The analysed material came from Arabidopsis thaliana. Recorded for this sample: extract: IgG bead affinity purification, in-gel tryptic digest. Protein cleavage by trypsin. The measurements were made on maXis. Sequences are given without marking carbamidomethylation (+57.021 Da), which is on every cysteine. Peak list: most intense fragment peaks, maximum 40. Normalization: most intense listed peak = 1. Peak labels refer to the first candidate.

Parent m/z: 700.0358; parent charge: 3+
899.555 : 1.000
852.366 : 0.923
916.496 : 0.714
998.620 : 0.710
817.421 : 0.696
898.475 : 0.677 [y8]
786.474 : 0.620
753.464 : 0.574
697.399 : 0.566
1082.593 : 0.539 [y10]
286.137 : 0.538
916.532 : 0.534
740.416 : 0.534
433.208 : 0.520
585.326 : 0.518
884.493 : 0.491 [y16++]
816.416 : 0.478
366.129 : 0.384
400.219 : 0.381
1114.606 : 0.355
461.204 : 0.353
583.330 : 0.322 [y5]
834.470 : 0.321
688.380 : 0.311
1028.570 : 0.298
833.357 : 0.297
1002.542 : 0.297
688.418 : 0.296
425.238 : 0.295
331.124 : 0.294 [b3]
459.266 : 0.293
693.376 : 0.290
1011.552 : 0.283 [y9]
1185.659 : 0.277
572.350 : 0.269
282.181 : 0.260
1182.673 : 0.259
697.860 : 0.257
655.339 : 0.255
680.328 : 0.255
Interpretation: SNETSVWIVALSEVHAVTR
Chance of being right: 90%
Chemical formula: C92H148N26O30
Monoisotopic mass: 2097.0855 Da
Precursor error: +0.0 ppm
Matched intensity: 15%
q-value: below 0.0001
Neutral mass: 2097.086 Da
Order not fixed by the main ion series: S1-E3, T4-V9, S12-V14, H15-R19